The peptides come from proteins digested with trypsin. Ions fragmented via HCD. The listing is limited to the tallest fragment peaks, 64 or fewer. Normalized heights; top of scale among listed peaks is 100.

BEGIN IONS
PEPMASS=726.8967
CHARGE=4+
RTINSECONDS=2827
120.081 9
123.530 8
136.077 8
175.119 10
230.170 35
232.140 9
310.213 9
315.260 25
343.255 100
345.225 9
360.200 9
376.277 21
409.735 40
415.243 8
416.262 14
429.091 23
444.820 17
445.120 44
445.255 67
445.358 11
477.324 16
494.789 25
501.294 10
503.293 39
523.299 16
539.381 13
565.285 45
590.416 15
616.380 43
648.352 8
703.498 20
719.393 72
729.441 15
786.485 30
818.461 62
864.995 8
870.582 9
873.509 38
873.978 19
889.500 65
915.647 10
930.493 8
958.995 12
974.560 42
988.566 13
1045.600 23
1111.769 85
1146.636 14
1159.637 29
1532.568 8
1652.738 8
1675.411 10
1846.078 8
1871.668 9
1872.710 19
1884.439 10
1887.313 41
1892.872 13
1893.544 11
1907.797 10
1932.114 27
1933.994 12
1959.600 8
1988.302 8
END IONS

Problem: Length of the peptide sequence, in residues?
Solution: Peptide length = 28 residues.

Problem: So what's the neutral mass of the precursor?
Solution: Result 2903.558 Da; calc: (m/z − 1.00728) × 4.

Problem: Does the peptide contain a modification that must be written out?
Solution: Reportable modification: yes; a TMT 6/10/11-plex tag on the N-terminus.

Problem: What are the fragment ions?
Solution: 175.119 is y1 | 232.140 is y2 | 345.225 is y3 | 416.262 is y4 | 503.293 is y5 | 616.380 is y6 | 786.485 is y8 | 873.509 is y9 | 974.560 is y10 | 523.299 is y11++ | 1146.636 is y12 | 930.493 is y19++ | 958.995 is y20++ | 501.294 is b3 | 648.352 is b4 | 719.393 is b5 | 818.461 is b6 | 889.500 is b7 | 988.566 is b8 | 1045.600 is b9 | 1159.637 is b10 | 120.081 is F immonium | 230.170 is whole tag

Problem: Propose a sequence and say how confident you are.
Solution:
#1 (+229.16)-VGDFAVAVGNPFGLGQTATSGIISALGR (very likely)

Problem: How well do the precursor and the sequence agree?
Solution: From the calculated m/z, 726.9000, an error of -4.5 ppm follows.

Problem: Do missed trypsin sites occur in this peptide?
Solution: No missed cleavages.